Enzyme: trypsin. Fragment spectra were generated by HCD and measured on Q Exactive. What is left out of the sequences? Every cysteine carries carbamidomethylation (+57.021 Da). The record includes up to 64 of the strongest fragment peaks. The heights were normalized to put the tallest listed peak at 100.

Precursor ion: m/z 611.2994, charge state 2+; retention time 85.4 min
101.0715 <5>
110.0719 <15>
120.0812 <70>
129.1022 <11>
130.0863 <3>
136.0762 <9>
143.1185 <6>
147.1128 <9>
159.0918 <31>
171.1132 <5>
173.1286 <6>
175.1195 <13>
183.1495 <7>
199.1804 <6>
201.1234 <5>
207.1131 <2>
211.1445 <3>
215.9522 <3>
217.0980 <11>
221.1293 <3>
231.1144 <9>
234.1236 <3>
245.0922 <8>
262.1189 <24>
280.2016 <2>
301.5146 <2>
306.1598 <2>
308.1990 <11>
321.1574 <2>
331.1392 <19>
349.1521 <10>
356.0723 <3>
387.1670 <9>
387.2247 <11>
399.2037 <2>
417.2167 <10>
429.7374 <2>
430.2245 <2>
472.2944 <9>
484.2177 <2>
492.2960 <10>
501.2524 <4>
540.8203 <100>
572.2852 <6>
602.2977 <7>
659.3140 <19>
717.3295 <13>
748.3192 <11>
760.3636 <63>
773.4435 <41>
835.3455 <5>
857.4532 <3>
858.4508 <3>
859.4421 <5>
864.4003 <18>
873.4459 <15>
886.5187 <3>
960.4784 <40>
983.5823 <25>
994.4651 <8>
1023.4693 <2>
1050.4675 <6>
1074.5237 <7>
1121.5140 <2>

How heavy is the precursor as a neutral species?
Applying (m/z − 1.00728) × 2 yields 1220.584 Da.

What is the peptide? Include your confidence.
* FNSITSAYYR 0.99

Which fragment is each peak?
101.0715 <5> n/a
110.0719 <15> n/a
120.0812 <70> immonium F
129.1022 <11> n/a
130.0863 <3> n/a
136.0762 <9> immonium Y
143.1185 <6> n/a
147.1128 <9> n/a
159.0918 <31> n/a
171.1132 <5> n/a
173.1286 <6> internal SI-CO
175.1195 <13> y1
183.1495 <7> n/a
199.1804 <6> n/a
201.1234 <5> internal SI
207.1131 <2> n/a
211.1445 <3> n/a
215.9522 <3> n/a
217.0980 <11> n/a
221.1293 <3> n/a
231.1144 <9> n/a
234.1236 <3> a2
245.0922 <8> b2-NH3
262.1189 <24> b2
280.2016 <2> n/a
301.5146 <2> n/a
306.1598 <2> n/a
308.1990 <11> n/a
321.1574 <2> a3
331.1392 <19> b3-H2O
349.1521 <10> b3
356.0723 <3> n/a
387.1670 <9> n/a
387.2247 <11> n/a
399.2037 <2> n/a
417.2167 <10> n/a
429.7374 <2> n/a
430.2245 <2> n/a
472.2944 <9> n/a
484.2177 <2> y3-NH3
492.2960 <10> n/a
501.2524 <4> y3
540.8203 <100> n/a
572.2852 <6> y4
602.2977 <7> prec-H2O 2+
659.3140 <19> y5
717.3295 <13> n/a
748.3192 <11> n/a
760.3636 <63> y6
773.4435 <41> n/a
835.3455 <5> n/a
857.4532 <3> n/a
858.4508 <3> n/a
859.4421 <5> n/a
864.4003 <18> n/a
873.4459 <15> y7
886.5187 <3> n/a
960.4784 <40> y8
983.5823 <25> n/a
994.4651 <8> n/a
1023.4693 <2> n/a
1050.4675 <6> n/a
1074.5237 <7> y9
1121.5140 <2> n/a

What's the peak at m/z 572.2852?
It is y4 at m/z 572.2852: the last 4 residues (AYYR), charge 1+.

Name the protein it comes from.
Ras-related protein Rab-12 (RAB12, Q6IQ22, Homo sapiens), residues 104 to 113 (other genes whose proteins hold it: 10).

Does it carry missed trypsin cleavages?
Missed cleavages: none.